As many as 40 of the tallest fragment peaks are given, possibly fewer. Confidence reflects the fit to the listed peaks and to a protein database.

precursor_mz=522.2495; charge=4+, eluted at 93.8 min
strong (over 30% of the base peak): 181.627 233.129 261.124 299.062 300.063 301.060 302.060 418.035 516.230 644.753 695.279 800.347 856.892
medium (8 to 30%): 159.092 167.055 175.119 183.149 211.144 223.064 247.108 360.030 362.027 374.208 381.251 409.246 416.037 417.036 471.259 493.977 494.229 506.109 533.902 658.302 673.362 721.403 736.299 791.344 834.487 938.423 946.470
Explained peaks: 159.092 = immonium W, 183.149 = a2, 211.144 = b2, 374.208 = b3, 471.259 = internal PYLP, 493.977 = y16++++, 494.229 = y16++++ isotope, 644.753 = y10++, 695.279 = y11++, 791.344 = y13-H2O++, 800.347 = y13++, 856.892 = y14++, 938.423 = y15++
Top hit: IPYLPITNFNQNWQDGK, carrying a calcium ion in place of two protons (+37.947 Da) at an undetermined site, low, 40%; else something else, low, 60%
Observed mass: 2084.969 Da

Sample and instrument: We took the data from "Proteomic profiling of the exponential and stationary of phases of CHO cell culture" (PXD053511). The sample material stems from Cricetulus griseus. The sample: strain: CHO-K1GS (non-antibody producing); material: cell pellet; medium: CD FortiCHO with 4 mM L-glutamine; treatment: cycloheximide before harvest; dose: 100 µg/ml for 5 min; time: 96 h (exponential phase). Protease for the digest: trypsin. Peptides were fragmented with HCD and the spectra were recorded on Orbitrap Eclipse.